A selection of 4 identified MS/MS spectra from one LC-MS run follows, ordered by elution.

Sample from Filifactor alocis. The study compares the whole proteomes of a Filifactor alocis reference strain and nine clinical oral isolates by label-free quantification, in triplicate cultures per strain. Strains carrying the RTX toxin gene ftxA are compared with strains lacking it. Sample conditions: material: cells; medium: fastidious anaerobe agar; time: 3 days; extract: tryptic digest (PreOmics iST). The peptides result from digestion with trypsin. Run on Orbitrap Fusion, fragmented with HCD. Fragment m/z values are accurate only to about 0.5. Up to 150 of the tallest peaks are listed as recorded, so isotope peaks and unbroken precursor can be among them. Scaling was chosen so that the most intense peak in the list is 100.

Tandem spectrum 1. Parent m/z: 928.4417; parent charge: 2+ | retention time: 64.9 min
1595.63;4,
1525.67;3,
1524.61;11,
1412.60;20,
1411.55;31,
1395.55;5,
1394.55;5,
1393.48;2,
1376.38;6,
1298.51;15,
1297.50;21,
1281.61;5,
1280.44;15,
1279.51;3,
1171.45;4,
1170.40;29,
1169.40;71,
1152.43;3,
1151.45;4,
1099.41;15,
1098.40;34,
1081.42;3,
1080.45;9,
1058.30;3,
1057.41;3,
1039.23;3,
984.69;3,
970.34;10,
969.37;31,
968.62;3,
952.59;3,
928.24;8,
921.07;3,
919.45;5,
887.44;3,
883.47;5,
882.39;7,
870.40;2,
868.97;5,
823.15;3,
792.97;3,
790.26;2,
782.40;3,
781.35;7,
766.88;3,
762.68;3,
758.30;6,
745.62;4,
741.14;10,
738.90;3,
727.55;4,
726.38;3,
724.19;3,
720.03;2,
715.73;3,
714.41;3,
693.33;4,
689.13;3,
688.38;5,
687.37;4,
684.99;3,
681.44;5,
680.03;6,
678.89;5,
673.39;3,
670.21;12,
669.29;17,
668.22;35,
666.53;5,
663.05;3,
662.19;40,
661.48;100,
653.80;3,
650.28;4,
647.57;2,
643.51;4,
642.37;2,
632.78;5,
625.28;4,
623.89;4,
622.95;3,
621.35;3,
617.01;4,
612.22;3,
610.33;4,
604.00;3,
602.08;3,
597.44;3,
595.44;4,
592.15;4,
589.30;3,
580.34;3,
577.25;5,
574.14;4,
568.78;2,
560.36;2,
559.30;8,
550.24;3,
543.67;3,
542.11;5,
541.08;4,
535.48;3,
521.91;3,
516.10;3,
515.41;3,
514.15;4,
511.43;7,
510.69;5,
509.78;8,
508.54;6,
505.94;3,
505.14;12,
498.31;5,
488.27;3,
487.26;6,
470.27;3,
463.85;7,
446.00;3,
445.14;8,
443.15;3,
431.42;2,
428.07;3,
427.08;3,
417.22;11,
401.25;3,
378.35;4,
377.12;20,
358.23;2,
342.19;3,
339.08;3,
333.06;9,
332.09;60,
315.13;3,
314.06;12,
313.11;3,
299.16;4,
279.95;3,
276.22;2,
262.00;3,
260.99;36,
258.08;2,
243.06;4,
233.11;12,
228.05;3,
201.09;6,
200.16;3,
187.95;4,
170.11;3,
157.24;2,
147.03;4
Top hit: MEALNQAESTIYQTEK, 99%
Bond coverage: 13 of 15
Measured neutral mass: 1854.869 Da
Stretches of unproven order: M1-E2, T14-E15
Fragment assignments: 147.03: y1, 233.11: a2, 243.06: b2-H2O, 258.08: y2-H2O, 260.99: b2, 314.06: b3-H2O, 332.09: b3, 377.12: y3, 417.22: a4, 427.08: b4-H2O, 445.14: b4, 446.00: b4 isotope, 505.14: y4, 541.08: b5-H2O, 542.11: b5-NH3, 668.22: y5, 741.14: b7-NH3, 758.30: b7, 781.35: y6, 782.40: y6 isotope, 882.39: y7, 969.37: y8, 970.34: y8 isotope, 1057.41: b10-H2O, 1080.45: y9-H2O, 1098.40: y9, 1099.41: y9 isotope, 1151.45: y10-H2O, 1169.40: y10, 1279.51: y11-H2O, 1280.44: y11-NH3, 1281.61: y11-NH3 isotope, 1297.50: y11, 1298.51: y11 isotope, 1394.55: y12-NH3, 1395.55: y12-NH3 isotope, 1411.55: y12, 1412.60: y12 isotope, 1524.61: y13, 1525.67: y13 isotope, 1595.63: y14

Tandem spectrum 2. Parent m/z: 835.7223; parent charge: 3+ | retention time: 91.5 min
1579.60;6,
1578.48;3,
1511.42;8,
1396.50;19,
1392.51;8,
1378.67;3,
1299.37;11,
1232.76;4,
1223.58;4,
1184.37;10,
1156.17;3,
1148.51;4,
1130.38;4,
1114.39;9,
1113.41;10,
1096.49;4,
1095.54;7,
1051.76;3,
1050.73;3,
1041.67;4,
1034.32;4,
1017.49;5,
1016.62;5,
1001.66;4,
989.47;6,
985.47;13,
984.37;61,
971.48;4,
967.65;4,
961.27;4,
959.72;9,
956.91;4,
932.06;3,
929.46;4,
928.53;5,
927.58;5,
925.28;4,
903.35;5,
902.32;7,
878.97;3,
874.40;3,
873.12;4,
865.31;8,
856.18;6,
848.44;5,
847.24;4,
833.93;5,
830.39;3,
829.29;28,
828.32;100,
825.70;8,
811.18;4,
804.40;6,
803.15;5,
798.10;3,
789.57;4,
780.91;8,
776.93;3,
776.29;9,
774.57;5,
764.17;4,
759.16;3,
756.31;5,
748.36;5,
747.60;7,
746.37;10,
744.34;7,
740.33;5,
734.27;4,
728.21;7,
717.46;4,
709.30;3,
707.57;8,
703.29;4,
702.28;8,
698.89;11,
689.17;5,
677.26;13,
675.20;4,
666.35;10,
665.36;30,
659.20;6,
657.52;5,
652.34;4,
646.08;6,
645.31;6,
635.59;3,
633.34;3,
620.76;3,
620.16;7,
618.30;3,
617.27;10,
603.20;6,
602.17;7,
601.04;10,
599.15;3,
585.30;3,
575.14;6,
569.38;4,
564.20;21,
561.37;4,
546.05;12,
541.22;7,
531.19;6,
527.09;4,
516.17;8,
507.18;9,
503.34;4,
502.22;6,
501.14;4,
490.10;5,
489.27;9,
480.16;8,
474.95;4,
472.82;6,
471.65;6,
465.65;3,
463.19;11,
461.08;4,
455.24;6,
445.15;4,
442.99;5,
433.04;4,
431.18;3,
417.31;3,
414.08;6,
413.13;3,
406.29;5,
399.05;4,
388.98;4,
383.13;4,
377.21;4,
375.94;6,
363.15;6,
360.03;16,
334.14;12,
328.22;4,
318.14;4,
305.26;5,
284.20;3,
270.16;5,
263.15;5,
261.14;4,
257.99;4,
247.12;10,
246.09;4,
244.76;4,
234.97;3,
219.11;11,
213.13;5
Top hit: MDLFLGVAM[Oxidation]DPDAEGVYTTGTSAK, 99%
Bond coverage: 15 of 23
Measured neutral mass: 2504.145 Da
Stretches of unproven order: M1-D2, A8-D10, G15-V16, G20-K24
Fragment assignments: 219.11: a2, 247.12: b2, 360.03: b3, 445.15: y5-H2O, 463.19: y5, 507.18: b4, 564.20: y6, 620.16: b5, 659.20: b6-H2O, 665.36: y7, 666.35: y7 isotope, 677.26: b6, 698.89: y14²⁺, 776.29: b7, 828.32: y8, 829.29: y8 isotope, 865.31: y17²⁺, 984.37: y10, 985.47: y10 isotope, 1113.41: y11, 1184.37: y12, 1299.37: y13, 1392.51: b13, 1396.50: y14

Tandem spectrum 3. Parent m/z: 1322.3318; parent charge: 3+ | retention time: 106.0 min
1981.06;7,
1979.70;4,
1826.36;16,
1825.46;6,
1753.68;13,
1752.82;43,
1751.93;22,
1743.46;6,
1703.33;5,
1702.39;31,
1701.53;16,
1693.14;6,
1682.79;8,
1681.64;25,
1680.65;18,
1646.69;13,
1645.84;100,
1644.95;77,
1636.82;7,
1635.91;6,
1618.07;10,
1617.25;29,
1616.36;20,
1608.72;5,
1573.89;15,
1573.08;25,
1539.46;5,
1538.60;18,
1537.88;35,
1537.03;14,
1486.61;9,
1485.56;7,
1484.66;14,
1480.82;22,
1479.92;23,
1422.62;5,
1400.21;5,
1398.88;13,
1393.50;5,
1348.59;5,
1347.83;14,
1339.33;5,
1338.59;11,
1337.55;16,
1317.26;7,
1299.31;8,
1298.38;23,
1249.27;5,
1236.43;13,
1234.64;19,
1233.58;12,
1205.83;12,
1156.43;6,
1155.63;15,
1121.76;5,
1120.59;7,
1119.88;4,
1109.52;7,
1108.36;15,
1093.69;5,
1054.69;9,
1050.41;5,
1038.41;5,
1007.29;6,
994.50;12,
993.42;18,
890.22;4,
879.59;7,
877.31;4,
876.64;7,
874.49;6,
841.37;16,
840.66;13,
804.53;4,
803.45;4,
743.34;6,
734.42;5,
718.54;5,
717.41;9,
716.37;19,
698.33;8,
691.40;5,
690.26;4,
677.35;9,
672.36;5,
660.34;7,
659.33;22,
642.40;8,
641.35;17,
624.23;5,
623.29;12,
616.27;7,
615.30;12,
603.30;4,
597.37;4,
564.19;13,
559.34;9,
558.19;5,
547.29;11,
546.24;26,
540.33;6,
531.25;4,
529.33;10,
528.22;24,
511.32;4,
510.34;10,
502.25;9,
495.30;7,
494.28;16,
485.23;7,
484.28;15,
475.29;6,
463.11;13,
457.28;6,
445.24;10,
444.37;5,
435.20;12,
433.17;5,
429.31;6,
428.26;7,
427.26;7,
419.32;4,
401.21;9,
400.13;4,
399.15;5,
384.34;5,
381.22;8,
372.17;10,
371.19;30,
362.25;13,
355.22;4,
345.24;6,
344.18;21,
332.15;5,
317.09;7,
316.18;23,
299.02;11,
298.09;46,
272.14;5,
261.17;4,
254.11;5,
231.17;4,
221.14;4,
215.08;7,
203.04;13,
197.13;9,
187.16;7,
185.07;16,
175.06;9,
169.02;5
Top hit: TTIFTLGSADYTVEGVAMKLDAPVFTQDNYTMLPVR, 99%
Bond coverage: 23 of 35
Measured neutral mass: 3963.974 Da
Stretches of unproven order: A9-D10, Y11-T12, G15-V16, A17-M18, K19-V24, Q27-D28, P34-V35
Fragment assignments: 175.06: y1, 185.07: b2-H2O, 203.04: b2, 298.09: b3-H2O, 316.18: b3, 371.19: y3, 372.17: y3 isotope, 435.20: a4, 445.24: b4-H2O, 463.11: b4, 484.28: y4, 485.23: y4 isotope, 546.24: b5-H2O, 547.29: b5-H2O isotope, 564.19: b5, 597.37: y5-H2O, 615.30: y5, 659.33: b6-H2O, 660.34: b6-H2O isotope, 677.35: b6, 698.33: y6-H2O, 716.37: y6, 717.41: y6 isotope, 734.42: b7, 874.49: b9-H2O, 879.59: y7, 993.42: y8 or b19²⁺, 1054.69: y18²⁺, 1155.63: y20²⁺, 1233.58: y22²⁺, 1236.43: y10, 1298.38: y23²⁺, 1337.55: y11, 1338.59: y11 isotope, 1347.83: y24²⁺, 1479.92: y26²⁺, 1484.66: y12, 1485.56: y12 isotope, 1486.61: b28²⁺, 1538.60: b15-H2O, 1539.46: b15-H2O isotope, 1573.08: y28²⁺, 1616.36: y29²⁺ or b30-H2O²⁺, 1644.95: y30²⁺, 1701.53: y31²⁺, 1751.93: y15 or y32²⁺, 1825.46: y33²⁺

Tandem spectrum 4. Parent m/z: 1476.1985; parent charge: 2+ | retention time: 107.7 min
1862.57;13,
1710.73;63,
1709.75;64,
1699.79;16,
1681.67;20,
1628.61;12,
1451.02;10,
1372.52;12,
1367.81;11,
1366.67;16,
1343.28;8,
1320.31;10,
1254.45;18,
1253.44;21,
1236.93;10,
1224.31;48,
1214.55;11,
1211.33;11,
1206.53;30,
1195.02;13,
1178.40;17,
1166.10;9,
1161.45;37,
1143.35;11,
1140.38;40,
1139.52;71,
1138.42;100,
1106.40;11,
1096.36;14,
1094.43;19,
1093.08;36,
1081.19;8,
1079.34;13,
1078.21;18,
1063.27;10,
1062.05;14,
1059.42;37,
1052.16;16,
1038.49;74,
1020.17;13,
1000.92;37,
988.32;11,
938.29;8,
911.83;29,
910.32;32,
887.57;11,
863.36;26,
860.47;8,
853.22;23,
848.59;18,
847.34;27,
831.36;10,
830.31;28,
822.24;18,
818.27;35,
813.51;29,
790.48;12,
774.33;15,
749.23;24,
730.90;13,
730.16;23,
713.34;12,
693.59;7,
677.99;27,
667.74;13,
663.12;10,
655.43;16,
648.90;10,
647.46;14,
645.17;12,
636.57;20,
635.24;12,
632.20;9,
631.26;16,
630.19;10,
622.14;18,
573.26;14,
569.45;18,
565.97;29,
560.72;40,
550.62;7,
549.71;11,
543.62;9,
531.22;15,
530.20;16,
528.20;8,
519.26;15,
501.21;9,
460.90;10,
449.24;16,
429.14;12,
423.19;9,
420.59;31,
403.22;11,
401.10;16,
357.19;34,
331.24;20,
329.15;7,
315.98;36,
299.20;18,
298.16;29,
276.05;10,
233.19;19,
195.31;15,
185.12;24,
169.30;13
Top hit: TTLSDMVDSEYPFVIDPMPNLYFTR, 99%
Bond coverage: 11 of 24
Measured neutral mass: 2950.382 Da
Stretches of unproven order: T1-L3, D5-D8, S9-E10, P12-V14, P17-M18, P19-Y22, T24-R25
Fragment assignments: 276.05: y2, 315.98: b3, 403.22: b4, 423.19: y3, 730.16: b7-H2O, 863.36: b8, 910.32: y7, 1079.34: b10, 1138.42: y9, 1139.52: y9 isotope, 1224.31: b11-H2O, 1253.44: y10, 1254.45: y10 isotope, 1366.67: y11, 1367.81: y11 isotope, 1709.75: y14, 1710.73: y14 isotope